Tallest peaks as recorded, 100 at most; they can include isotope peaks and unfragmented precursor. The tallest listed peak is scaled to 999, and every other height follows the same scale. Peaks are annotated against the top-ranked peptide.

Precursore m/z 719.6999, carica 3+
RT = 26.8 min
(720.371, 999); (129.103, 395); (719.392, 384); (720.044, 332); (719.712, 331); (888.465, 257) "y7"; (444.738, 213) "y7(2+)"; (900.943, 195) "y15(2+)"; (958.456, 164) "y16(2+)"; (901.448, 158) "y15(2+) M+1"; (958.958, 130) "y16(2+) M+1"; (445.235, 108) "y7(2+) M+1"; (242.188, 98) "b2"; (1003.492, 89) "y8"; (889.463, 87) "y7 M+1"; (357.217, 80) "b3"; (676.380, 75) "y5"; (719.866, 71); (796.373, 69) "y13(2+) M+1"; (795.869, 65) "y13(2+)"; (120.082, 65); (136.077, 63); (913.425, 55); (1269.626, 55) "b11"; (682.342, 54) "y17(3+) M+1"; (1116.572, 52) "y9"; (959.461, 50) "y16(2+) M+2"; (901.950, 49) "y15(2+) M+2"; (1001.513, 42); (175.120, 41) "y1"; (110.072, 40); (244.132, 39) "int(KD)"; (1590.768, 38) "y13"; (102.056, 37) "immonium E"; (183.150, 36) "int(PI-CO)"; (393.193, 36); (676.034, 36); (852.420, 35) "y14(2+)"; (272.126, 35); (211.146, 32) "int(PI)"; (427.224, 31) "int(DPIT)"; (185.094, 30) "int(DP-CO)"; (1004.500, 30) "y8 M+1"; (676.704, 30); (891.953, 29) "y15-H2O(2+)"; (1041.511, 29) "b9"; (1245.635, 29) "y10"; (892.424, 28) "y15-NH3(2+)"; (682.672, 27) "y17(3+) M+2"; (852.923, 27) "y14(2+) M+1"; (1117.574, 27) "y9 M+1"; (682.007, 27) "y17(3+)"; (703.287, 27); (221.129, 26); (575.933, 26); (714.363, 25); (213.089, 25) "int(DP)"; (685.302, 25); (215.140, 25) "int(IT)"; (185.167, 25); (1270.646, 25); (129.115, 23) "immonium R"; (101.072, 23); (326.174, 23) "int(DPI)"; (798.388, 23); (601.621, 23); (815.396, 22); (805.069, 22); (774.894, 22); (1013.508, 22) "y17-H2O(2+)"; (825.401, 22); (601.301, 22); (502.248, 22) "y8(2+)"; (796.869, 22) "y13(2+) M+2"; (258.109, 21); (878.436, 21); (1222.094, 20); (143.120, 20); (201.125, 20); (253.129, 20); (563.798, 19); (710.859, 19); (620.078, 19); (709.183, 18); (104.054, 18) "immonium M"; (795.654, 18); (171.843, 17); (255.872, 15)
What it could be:
1) LKDPITDEELDPDEKLMR (very strong)
Modifications: none | Formula: C92H153N23O34S | Theoretical neutral mass: 2156.0671 Da | Precursor error: +5.0 ppm | Explained intensity: 44% | Bonds covered: 11 of 17

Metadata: The sample comes from Desulfofundulus sp. TPOSR. Recorded for this sample: strain: TPOSR (DSM 110707); genome: GCF_011393055.1; material: cells; treatment: methanol (20 mM) as electron donor; time: mid-exponential phase. Enzyme: trypsin. Note that the data were acquired on Orbitrap Exploris 480 with HCD fragmentation.